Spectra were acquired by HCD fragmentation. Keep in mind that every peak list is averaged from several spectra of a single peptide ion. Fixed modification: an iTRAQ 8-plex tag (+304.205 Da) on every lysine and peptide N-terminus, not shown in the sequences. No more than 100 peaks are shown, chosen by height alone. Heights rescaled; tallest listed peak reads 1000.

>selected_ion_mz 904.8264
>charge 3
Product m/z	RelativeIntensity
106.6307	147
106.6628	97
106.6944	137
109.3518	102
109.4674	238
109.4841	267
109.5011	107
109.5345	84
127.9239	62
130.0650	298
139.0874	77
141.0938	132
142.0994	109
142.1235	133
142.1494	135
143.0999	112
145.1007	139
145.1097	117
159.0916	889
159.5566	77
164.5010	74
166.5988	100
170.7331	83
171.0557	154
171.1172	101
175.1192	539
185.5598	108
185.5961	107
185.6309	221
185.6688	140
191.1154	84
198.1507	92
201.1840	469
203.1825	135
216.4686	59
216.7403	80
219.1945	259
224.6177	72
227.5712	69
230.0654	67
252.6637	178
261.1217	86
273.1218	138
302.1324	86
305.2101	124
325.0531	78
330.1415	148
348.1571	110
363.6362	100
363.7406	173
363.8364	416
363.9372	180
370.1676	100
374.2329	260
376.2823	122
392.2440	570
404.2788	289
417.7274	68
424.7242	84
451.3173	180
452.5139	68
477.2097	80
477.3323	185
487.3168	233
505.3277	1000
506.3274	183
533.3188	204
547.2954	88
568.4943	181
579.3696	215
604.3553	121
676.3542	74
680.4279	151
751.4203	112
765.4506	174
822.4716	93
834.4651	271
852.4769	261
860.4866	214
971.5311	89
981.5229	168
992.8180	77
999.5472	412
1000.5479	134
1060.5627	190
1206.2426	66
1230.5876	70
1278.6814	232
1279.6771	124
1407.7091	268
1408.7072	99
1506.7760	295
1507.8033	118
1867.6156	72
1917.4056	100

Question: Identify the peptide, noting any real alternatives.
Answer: SIPYSFWAFFPTGNLTGAK
Confidence: high, 99%

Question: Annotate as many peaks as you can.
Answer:
505.3277: b2
159.0916: Imm-W
392.2440: b1
999.5472: b6
834.4651: b5-H2O
852.4769: b5
487.3168: b2-H2O
579.3696: y3
533.3188: y8++
477.3323: a2
506.3274: b2 M+1
451.3173: y1
765.4506: b4
981.5229: b6-H2O
680.4279: y4
330.1415: int PYS-H2O
273.1218: int TGN
1000.5479: b6 M+1
305.2101: cleaved tag
348.1571: int PYS
370.1676: int PTGN

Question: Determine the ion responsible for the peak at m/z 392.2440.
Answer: The ion b1 accounts for m/z 392.2440: the first residue (S), charge 1+.